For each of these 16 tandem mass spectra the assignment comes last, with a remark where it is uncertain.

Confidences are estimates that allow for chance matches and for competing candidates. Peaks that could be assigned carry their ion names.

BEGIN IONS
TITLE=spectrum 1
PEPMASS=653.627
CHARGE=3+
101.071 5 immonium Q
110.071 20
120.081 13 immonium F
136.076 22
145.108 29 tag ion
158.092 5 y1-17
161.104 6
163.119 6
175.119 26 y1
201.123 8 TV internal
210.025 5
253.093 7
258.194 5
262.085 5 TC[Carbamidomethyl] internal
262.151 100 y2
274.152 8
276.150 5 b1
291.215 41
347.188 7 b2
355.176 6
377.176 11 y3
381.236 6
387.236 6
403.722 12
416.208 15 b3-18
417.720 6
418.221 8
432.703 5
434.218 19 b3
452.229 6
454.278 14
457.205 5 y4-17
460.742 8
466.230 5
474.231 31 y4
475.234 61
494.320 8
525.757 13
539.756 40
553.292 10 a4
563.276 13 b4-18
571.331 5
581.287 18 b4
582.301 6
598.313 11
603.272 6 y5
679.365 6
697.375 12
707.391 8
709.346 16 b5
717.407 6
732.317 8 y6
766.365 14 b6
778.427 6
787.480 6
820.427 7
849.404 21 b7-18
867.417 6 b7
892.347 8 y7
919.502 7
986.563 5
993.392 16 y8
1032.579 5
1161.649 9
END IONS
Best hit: [iTRAQ4plex]-MASFQGTVTC[Carbamidomethyl]EEPN[Deamidated]SR
Chance of being right: 99%
Molecular formula: C77[13C]3H127N22[15N]O30S2
Matched intensity: 50%
Bonds covered: 15 of 15
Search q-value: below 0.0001
Protein: Phospholipid-transporting ATPase IK (Atp8b3, Q6UQ17)
Position in protein: 209-224
Protein's organism: Mus musculus

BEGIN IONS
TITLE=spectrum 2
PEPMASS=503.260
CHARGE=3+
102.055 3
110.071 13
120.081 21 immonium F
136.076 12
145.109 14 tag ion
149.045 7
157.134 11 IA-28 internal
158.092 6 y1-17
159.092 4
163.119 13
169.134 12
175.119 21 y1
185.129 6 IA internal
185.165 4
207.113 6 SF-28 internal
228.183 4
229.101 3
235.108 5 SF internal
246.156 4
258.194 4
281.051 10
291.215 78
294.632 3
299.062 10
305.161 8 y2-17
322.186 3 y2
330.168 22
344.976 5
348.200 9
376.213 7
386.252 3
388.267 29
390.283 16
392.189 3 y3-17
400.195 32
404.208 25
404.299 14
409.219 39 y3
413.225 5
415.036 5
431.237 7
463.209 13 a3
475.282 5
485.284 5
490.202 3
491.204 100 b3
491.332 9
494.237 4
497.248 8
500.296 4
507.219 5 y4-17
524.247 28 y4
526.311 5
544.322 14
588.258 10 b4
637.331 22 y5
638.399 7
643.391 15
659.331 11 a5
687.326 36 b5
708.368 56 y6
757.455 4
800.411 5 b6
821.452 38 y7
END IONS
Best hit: [iTRAQ4plex]-ADC[Carbamidomethyl]PVIAIDSFR
Chance of being right: 99%
Molecular formula: C63[13C]3H106N17[15N]O20S
Matched intensity: 51%
Bonds covered: 9 of 11
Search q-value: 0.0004
Protein: Endoplasmic reticulum resident protein 44 (Erp44, Q9D1Q6)
Position in protein: 316-327
Protein's organism: Mus musculus
Peptide ends: one end was not made by the enzyme

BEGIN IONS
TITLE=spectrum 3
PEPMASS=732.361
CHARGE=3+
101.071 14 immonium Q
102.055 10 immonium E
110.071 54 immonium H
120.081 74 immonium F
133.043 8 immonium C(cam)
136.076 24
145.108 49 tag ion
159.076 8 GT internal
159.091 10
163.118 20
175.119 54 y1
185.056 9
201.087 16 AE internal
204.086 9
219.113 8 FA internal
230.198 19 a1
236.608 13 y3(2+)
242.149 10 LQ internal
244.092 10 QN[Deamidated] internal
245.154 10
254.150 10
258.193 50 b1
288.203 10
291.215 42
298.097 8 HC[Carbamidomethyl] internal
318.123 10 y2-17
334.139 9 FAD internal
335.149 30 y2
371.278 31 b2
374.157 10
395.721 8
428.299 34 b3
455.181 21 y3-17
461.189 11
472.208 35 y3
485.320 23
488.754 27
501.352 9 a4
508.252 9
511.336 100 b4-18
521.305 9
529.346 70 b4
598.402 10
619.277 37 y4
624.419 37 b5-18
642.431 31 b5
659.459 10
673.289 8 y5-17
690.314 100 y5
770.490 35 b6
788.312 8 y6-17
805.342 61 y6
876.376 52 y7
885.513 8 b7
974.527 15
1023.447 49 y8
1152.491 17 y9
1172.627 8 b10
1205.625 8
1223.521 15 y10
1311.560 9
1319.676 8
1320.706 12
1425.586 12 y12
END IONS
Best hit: [iTRAQ4plex]-IIGTLQN[Deamidated]SAEFADAFHC[Carbamidomethyl]R
Chance of being right: 95%
Molecular formula: C93[13C]3H147N26[15N]O30S
Matched intensity: 80%
Bonds covered: 17 of 17
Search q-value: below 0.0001
Protein: Neprilysin (Mme, Q61391)
Position in protein: 719-736
Protein's organism: Mus musculus

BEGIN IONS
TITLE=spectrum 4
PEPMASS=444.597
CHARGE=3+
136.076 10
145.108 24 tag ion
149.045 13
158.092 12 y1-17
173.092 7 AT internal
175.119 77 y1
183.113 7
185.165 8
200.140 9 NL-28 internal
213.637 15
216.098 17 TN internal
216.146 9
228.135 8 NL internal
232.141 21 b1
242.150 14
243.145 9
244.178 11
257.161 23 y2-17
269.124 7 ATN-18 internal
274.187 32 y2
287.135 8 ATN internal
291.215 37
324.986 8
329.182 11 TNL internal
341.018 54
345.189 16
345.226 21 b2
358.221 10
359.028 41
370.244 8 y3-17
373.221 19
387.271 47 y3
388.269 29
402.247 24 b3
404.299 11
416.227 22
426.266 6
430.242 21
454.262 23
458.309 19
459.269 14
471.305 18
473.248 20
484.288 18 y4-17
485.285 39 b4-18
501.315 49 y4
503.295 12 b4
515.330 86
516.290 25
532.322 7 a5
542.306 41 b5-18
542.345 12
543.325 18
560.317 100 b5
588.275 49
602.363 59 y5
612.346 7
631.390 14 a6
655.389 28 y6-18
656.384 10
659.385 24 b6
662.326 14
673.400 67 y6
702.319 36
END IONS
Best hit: [iTRAQ4plex]-SLGTGVATNLVR
Chance of being right: 99%
Molecular formula: C54[13C]3H102N17[15N]O18
Matched intensity: 53%
Bonds covered: 11 of 11
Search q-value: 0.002
Protein: Lysophosphatidylserine lipase ABHD12 (Abhd12, Q99LR1)
Position in protein: 246-257
Protein's organism: Mus musculus
Peptide ends: one end was not made by the enzyme

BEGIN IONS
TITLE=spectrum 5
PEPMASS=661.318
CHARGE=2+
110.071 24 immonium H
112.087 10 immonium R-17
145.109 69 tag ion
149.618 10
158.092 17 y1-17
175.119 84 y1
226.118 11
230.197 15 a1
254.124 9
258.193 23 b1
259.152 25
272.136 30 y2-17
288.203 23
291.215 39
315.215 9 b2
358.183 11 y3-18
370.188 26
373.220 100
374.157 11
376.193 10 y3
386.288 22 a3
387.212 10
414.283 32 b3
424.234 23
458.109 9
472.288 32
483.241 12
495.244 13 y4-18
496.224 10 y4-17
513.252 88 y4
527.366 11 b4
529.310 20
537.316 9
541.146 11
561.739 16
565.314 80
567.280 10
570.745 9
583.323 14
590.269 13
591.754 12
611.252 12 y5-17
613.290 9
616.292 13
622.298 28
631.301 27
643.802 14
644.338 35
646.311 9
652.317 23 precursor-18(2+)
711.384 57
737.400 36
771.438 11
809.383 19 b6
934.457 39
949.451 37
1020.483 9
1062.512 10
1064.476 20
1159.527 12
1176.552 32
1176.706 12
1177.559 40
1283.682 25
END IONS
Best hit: [iTRAQ4plex]-LGVIEDHSNR, carrying a calcium ion in place of two protons (+37.947 Da) at an undetermined site
Chance of being right: 90%
Protein: Endoplasmin (Hsp90b1, P08113)
Position in protein: 494-503
Protein's organism: Mus musculus

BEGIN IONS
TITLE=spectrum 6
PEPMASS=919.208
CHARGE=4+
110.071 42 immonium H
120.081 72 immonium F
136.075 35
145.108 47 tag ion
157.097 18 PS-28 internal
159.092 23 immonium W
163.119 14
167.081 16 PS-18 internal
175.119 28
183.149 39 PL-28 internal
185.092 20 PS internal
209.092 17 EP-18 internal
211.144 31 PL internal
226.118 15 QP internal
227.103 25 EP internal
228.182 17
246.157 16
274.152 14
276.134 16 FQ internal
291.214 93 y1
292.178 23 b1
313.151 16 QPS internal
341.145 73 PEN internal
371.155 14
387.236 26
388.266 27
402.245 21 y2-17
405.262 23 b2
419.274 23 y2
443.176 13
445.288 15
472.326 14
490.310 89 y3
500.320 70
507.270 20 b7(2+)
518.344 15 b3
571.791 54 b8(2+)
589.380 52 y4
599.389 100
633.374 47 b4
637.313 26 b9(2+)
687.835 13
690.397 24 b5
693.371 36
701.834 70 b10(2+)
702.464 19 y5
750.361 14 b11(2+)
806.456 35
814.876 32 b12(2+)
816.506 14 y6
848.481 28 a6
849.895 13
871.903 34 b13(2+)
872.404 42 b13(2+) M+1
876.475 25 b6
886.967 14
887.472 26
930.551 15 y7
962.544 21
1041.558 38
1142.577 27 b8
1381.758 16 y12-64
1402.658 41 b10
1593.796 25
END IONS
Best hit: [iTRAQ4plex]-FILDGWHEMEPENPLFQPSPSM[Oxidation]NNLVAQK[iTRAQ4plex] as its M+1 isotope
Chance of being right: 65%
Competing matches: [iTRAQ4plex]-FILDGWHEMEPENP[Oxidation]LFQPSPSMNNLVAQK[iTRAQ4plex] as its M+1 isotope (confidence 10%); [iTRAQ4plex]-FILDGWHEMEPENPLFQP[Oxidation]SPSMNNLVAQK[iTRAQ4plex] as its M+1 isotope (confidence 10%); [iTRAQ4plex]-FILDGWHEMEPENPLFQPSP[Oxidation]SMNNLVAQK[iTRAQ4plex] as its M+1 isotope (confidence 10%)
Same sequence; the site is what is uncertain.
Protein: Hydroxyacyl-coenzyme A dehydrogenase, mitochondrial (Hadh, Q61425)
Position in protein: 272-300
Protein's organism: Mus musculus

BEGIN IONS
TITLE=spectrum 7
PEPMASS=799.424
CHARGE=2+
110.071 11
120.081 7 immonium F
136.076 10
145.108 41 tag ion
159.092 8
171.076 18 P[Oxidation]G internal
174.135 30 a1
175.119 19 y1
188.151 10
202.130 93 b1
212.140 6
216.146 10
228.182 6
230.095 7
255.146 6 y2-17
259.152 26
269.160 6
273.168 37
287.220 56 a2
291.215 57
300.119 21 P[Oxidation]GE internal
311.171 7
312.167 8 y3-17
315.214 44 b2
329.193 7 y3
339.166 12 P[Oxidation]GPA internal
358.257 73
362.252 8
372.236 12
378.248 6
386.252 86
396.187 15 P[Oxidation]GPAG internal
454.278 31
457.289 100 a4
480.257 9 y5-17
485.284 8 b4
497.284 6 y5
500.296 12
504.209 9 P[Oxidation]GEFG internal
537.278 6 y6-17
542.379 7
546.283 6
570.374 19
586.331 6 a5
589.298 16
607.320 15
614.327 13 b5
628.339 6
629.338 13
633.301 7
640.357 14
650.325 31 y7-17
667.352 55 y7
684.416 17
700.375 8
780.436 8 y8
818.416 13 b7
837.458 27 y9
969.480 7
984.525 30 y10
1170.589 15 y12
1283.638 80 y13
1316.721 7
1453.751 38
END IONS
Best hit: [iTRAQ4plex]-GLP[Oxidation]GEFGLP[Oxidation]GPAGPR
Chance of being right: 75%

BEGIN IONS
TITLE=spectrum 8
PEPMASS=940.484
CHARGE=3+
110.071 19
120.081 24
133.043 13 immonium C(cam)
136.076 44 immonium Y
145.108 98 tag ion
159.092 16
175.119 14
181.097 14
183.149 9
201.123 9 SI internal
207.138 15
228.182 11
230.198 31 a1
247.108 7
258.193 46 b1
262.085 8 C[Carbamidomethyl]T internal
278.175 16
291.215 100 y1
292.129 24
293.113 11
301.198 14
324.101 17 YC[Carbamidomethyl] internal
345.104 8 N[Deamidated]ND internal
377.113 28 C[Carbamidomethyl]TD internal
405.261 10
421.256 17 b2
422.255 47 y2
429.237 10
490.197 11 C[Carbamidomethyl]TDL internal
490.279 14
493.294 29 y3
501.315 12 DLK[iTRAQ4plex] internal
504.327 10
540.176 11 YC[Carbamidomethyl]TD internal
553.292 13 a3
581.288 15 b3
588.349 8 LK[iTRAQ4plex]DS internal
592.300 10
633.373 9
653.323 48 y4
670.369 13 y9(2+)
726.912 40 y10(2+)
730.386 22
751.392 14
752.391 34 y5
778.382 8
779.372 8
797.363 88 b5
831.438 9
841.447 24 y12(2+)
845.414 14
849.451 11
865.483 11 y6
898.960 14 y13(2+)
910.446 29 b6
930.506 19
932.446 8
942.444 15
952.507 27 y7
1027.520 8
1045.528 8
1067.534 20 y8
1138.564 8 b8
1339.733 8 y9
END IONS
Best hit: [iTRAQ4plex]-IYC[Carbamidomethyl]TDLLN[Deamidated]NDLK[iTRAQ4plex]DSIVC[Carbamidomethyl]AMK[iTRAQ4plex]
Chance of being right: 98%
Molecular formula: C113[13C]9H203N28[15N]3O38S3
Matched intensity: 70%
Bonds covered: 17 of 19
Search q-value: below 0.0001
Protein: Sperm acrosome membrane-associated protein 3 (Spaca3, Q9D9X8)
Position in protein: 170-189
Protein's organism: Mus musculus

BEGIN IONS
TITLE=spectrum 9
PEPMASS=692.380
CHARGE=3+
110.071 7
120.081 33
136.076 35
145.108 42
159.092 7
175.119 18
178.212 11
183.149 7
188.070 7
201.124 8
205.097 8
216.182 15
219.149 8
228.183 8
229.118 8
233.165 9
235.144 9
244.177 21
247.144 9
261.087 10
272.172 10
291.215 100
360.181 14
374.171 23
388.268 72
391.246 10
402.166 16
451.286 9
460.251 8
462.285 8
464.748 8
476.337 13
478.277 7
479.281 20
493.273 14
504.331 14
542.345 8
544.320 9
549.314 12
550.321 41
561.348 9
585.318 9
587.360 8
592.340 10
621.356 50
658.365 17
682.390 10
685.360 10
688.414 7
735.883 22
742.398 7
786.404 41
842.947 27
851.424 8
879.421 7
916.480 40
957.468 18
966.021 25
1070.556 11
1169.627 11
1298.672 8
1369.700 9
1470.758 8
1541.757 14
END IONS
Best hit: unidentified

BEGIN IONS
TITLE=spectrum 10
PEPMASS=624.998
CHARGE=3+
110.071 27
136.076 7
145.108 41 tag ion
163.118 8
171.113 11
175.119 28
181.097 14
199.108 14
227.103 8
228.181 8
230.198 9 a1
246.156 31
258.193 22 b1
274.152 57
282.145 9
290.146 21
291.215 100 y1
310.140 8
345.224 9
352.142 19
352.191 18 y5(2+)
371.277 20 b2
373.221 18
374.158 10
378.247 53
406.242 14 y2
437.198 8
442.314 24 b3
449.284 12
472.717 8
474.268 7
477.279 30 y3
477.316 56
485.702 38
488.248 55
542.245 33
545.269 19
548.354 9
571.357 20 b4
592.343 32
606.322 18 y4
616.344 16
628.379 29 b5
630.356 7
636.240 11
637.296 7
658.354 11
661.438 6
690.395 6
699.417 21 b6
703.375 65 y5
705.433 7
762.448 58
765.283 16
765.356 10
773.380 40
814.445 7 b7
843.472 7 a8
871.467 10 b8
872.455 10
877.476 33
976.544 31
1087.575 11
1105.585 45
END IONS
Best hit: [iTRAQ4plex]-IIAEGAN[Deamidated]GPTTPEADK[iTRAQ4plex]
Chance of being right: 90%
Molecular formula: C75[13C]6H133N19[15N]2O29
Matched intensity: 32%
Bonds covered: 13 of 15
Protein: Glutamate dehydrogenase 1, mitochondrial (Glud1, P26443)
Position in protein: 400-415
Protein's organism: Mus musculus

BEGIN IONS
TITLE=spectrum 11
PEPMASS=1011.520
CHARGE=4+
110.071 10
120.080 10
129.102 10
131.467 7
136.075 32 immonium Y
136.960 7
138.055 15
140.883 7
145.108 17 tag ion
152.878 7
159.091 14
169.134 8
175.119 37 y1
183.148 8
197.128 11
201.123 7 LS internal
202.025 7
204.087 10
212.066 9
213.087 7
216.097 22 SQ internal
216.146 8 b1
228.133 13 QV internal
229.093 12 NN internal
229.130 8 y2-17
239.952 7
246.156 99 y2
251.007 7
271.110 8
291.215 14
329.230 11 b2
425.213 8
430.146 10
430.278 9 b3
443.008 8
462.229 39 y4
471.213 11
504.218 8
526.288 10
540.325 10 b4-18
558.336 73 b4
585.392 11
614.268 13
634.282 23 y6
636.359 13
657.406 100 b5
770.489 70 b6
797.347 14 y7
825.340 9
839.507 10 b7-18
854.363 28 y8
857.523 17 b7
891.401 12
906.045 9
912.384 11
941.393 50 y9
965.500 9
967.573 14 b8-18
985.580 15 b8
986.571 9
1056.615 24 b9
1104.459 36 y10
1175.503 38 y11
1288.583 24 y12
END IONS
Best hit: [iTRAQ4plex]-ALTQVLSQANTGGVQSTLLLNNEGSLLAYSGYGDTDAR as its M+1 isotope
Chance of being right: 90%
Molecular formula: C170[13C]3H281N48[15N]O62
Matched intensity: 72%
Bonds covered: 19 of 37
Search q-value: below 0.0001
Protein: Ragulator complex protein LAMTOR2 (Lamtor2, Q9JHS3)
Position in protein: 6-43
Protein's organism: Mus musculus

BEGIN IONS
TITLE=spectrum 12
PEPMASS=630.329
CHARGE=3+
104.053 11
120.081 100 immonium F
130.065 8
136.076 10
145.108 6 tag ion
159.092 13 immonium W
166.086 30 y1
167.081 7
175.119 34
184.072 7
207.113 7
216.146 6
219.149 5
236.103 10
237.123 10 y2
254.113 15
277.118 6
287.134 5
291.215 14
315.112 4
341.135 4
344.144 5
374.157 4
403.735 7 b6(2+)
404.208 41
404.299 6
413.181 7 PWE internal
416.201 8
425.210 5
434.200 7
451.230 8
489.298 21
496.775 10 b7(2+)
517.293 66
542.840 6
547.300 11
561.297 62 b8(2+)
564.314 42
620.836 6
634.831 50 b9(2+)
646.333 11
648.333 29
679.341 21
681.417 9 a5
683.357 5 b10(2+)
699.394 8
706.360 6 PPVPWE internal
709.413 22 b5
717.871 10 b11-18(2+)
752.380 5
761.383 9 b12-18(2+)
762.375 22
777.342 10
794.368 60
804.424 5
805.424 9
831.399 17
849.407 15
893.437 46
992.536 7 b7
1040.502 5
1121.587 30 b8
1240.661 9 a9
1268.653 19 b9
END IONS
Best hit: [iTRAQ4plex]-DRPPVPWEFPSSLAF
Chance of being right: 99%
Molecular formula: C88[13C]3H129N20[15N]O23
Matched intensity: 39%
Bonds covered: 8 of 14
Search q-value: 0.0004
Protein: Dynein axonemal heavy chain 17 (Dnah17, Q69Z23)
Position in protein: 397-411
Protein's organism: Mus musculus
Peptide ends: one end was not made by the enzyme

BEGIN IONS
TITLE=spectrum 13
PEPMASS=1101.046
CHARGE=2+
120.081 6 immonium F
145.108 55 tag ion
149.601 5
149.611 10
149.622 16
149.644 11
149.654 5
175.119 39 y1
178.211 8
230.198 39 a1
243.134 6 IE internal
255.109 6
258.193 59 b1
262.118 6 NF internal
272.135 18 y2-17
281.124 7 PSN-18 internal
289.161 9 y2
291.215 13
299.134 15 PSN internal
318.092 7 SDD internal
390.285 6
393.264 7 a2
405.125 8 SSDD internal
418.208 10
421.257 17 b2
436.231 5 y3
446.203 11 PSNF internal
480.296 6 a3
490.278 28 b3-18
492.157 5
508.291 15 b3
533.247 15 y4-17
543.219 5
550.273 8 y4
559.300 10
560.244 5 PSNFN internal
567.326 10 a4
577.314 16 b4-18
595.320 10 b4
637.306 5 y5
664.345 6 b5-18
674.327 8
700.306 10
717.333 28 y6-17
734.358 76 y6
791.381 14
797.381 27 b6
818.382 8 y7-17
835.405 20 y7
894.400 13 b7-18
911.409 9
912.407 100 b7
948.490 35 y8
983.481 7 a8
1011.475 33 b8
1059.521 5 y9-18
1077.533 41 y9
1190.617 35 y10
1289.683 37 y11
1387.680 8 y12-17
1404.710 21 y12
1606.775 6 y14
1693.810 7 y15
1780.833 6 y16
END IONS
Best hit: [iTRAQ4plex]-LYSSSDDVIELTPSNFNR
Chance of being right: 99%
Molecular formula: C93[13C]3H149N24[15N]O34
Matched intensity: 86%
Bonds covered: 16 of 17
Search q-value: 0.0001
Protein: Protein disulfide-isomerase A6 (Pdia6, Q922R8)
Position in protein: 20-37
Protein's organism: Mus musculus
Peptide ends: one end was not made by the enzyme

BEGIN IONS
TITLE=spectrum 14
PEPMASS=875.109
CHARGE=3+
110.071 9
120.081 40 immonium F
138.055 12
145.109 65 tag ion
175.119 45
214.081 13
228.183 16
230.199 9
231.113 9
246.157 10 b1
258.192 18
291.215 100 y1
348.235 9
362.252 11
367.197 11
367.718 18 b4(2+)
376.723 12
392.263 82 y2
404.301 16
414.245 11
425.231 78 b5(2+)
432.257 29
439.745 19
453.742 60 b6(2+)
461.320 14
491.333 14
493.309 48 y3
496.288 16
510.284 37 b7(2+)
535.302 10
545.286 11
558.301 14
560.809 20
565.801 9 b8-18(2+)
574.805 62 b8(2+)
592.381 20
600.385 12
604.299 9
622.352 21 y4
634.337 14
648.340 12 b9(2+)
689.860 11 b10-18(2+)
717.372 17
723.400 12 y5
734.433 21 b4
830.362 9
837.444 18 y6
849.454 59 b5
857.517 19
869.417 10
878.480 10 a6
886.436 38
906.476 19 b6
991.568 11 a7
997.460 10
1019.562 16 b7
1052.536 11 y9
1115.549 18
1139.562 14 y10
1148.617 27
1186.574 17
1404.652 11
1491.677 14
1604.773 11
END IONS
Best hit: [iTRAQ4plex]-TK[iTRAQ4plex]SEN[Deamidated]GLEFTSSGSANTETTK[iTRAQ4plex] as its M+1 isotope
Chance of being right: 90%
Molecular formula: C101[13C]9H180N27[15N]3O43
Matched intensity: 58%
Bonds covered: 15 of 20
Protein: Non-selective voltage-gated ion channel VDAC1 (Vdac1, Q60932)
Position in protein: 46-66
Protein's organism: Mus musculus

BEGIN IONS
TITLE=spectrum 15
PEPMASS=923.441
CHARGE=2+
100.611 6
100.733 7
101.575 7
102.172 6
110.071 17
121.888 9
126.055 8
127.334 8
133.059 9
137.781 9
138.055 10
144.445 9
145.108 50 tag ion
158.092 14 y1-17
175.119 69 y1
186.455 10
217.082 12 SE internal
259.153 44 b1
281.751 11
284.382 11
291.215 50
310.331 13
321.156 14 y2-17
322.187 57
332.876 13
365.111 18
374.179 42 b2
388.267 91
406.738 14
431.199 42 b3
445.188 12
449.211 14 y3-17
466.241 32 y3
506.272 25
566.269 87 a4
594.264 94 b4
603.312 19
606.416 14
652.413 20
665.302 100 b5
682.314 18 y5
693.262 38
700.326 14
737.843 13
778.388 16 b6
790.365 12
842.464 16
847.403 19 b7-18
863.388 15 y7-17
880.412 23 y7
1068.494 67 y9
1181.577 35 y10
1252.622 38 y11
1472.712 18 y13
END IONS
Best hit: [iTRAQ4plex]-NN[Deamidated]GYAISTPTSEQYR
Chance of being right: 98%
Molecular formula: C76[13C]3H120N21[15N]O29
Matched intensity: 60%
Bonds covered: 10 of 14
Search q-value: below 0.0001
Protein: 2-oxoisovalerate dehydrogenase subunit alpha, mitochondrial (Bckdha, P50136)
Position in protein: 263-277
Protein's organism: Mus musculus

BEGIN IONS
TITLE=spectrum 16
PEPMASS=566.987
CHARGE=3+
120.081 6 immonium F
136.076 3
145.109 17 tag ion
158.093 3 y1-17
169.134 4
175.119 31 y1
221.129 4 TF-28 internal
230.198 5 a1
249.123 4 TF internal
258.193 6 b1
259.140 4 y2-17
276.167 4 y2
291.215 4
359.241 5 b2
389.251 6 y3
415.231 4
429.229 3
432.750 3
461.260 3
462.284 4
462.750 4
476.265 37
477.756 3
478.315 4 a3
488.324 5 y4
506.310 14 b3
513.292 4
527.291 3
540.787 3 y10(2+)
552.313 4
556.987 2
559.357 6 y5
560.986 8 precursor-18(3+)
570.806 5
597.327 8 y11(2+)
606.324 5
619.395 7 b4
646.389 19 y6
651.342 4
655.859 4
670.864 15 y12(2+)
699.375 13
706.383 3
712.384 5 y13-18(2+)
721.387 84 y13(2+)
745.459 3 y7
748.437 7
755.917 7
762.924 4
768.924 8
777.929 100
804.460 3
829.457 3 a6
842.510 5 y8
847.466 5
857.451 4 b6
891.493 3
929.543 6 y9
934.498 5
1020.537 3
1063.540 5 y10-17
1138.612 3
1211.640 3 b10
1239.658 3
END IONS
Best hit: [iTRAQ4plex]-ITFIESPVSAVITR plus a sodium ion in place of a proton (+21.982 Da), site not determined
Chance of being right: 90%
Protein: CUB and zona pellucida-like domain-containing protein 1 (Cuzd1, P70412)
Position in protein: 342-355
Protein's organism: Mus musculus

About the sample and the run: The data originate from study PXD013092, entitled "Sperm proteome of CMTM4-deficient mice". Derived from Mus musculus. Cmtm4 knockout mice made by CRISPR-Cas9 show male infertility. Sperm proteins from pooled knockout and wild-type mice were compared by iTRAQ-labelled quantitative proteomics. Sample conditions: material: sperm; itraq mix: Cmtm4 knockout and wild type. The sample was digested using trypsin. Mass spectrometer used: Q Exactive.